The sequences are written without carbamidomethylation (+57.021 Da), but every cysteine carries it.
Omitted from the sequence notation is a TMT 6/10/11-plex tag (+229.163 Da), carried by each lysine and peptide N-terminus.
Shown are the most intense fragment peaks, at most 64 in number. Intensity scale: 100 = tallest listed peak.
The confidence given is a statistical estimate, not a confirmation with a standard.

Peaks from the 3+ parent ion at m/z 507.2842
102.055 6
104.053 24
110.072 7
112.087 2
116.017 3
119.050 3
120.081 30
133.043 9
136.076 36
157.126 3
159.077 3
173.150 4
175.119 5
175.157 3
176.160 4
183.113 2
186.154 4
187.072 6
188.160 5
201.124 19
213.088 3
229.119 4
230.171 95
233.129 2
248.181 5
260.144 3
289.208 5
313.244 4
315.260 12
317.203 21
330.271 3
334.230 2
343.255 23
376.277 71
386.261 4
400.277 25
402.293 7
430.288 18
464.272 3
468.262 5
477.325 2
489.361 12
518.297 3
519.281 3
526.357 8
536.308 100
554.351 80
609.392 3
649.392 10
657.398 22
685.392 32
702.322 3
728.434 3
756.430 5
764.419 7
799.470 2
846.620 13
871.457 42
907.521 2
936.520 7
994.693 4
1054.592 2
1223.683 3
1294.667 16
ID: LGPGMADICK
Assignment confidence: 99%
Elemental formula: C60[13C]8H116N14[15N]2O18S2; Intensity explained: 69%; Cleavages seen: 8 of 9; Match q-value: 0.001; From protein: Prosaposin (PSAP, P07602); Species: Homo sapiens; Stretches of unproven order: P3-G4
Fragment assignments:
376.277: y(1)
536.308: y(2)
649.392: y(3)
764.419: y(4)
343.255: b(1)
400.277: b(2)
554.351: b(4)
685.392: b(5)
756.430: b(6)
871.457: b(7)
518.297: y(2)-H2O
519.281: y(2)-NH3
260.144: y(2)-NH3^2
315.260: a(1)
526.357: a(4)
657.398: a(5)
728.434: a(6)
159.077: int AD-CO
187.072: int AD
201.124: int DI-CO
229.119: int DI
104.053: imm(M)
133.043: imm(C(cam))
230.171: tag ion

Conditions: The sample was prepared from Homo sapiens. Sample details: strain: iPSC line with NKX2-1 GFP and SFTPC tdTomato reporters; material: iPSC-derived alveolar epithelial type 2 cells; genotype: doxycycline-inducible KRAS G12D in AAVS1; extract: whole proteome; tmt mix: doxycycline vs vehicle. Digestion: trypsin. Source instrument: Q Exactive HF-X. The peak lists were processed by MaxQuant, which moves fragments of known charge to their 1+ m/z.